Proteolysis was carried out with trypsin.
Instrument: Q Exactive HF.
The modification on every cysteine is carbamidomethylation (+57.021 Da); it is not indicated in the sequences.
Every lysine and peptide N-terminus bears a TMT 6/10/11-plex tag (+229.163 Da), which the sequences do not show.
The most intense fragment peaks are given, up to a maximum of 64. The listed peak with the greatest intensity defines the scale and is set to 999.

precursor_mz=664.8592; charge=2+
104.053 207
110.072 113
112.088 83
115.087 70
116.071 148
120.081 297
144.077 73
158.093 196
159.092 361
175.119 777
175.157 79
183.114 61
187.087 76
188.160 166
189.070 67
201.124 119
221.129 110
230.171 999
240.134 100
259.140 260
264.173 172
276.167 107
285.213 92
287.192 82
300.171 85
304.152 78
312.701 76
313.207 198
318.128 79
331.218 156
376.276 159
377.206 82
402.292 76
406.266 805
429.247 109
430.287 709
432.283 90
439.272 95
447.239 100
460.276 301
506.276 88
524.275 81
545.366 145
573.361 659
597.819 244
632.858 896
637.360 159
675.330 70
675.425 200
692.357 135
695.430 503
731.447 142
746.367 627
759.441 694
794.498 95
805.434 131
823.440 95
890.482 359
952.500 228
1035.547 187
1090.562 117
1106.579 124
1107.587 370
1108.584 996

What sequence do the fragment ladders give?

Taking the precursor at m/z 664.8592 with its charge of 2+, we get a neutral mass of 1327.704 Da.

Take water plus a proton (19.018) as the start and read the y series from the C-terminus:
y1 175.119: +156.101 = R
y2 276.167: +101.048 = T
y4 506.276: +230.109 = a gap that could be E + T, or M + V
y5 692.357: +186.081 = W
y6 805.434: +113.077 = L/I
y7 952.500: +147.066 = F
Spacing between the final y ion and MH+: 376.21 = M(+15.99) with the terminal +229.16

Reading from the N-terminal end, the b series starts at a proton (1.007):
b1 377.206: +376.199 = M(+15.99) with the terminal +229.16
b2 524.275: +147.069 = F
b3 637.360: +113.085 = L/I
b4 823.440: +186.080 = W

Reading, N- to C-terminus: M[Oxidation]FLW[230.109]TR (unresolved stretches are given as masses). Any L could be I.

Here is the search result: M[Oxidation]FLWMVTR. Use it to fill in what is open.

Gap 230.109 -> MV (230.109)
Its calculated mass is 1327.698 Da, and the precursor gives 1327.704.

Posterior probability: 0.99
Fragment annotation: 230.171 is whole tag | 632.858 is precursor-CH4SO^2 | 175.119 is y1 | 759.441 is b4-CH4SO | 573.361 is b3-CH4SO | 159.092 is imm(W) | 890.482 is b5-CH4SO | 460.276 is b2-CH4SO | 120.081 is imm(F) | 259.140 is y2-NH3 | 952.500 is y7 | 104.053 is imm(M) | 158.093 is y1-NH3 | 1035.547 is b6-H2O | 637.360 is b3 | 692.357 is y5 | 805.434 is y6 | 276.167 is y2 | 447.239 is int(FLW) | 823.440 is b4 | 506.276 is y4 | 112.088 is imm(R-NH3) | 377.206 is b1 | 524.275 is b2 | 675.330 is y5-NH3